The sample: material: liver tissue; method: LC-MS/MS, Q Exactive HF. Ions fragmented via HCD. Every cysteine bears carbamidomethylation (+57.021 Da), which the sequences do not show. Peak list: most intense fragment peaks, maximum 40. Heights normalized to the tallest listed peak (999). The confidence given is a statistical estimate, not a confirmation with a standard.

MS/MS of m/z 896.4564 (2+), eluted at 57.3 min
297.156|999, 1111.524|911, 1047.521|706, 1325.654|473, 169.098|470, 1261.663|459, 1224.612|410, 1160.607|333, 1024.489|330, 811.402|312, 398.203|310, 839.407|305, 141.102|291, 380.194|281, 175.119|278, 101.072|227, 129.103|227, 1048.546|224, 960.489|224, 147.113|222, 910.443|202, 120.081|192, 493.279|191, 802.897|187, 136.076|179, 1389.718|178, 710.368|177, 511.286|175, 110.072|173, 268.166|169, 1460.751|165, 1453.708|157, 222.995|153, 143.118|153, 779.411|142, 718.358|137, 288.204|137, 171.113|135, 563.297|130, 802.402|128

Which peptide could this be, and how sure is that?
* VAPAQTLSNAEFQM(ox)LR (almost certain, 99%)

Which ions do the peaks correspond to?
101.072 Imm-Q; 120.081 Imm-F; 141.102 internal-AP-28; 143.118 a2; 169.098 internal-AP; 171.113 b2; 175.119 y1; 268.166 b3; 288.204 y2; 297.156 internal-PAQ; 398.203 internal-PAQT; 511.286 internal-PAQTL; 563.297 y4; 710.368 y5; 718.358 y12-18(2+); 779.411 y14-64(2+); 802.402 y14-18(2+); 802.897 y14-17(2+); 811.402 y14(2+); 839.407 y6; 910.443 y7; 960.489 y8-64; 1024.489 y8; 1047.521 y9-64; 1111.524 y9; 1160.607 y10-64; 1224.612 y10; 1261.663 y11-64; 1325.654 y11; 1389.718 y12-64; 1453.708 y12; 1460.751 y13-64

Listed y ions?
y1, y2, y4, y5, y6, y7, y8, y9, y10, y11, y12 and y14.

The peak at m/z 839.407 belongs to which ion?
The ion y6 gives the peak at m/z 839.407; it corresponds to the last 6 residues (EFQMLR), charge 1+.

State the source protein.
Carbamoyl-phosphate synthase [ammonia], mitochondrial (CPS1, P31327), residues 666 to 681.

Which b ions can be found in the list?
b2 and b3.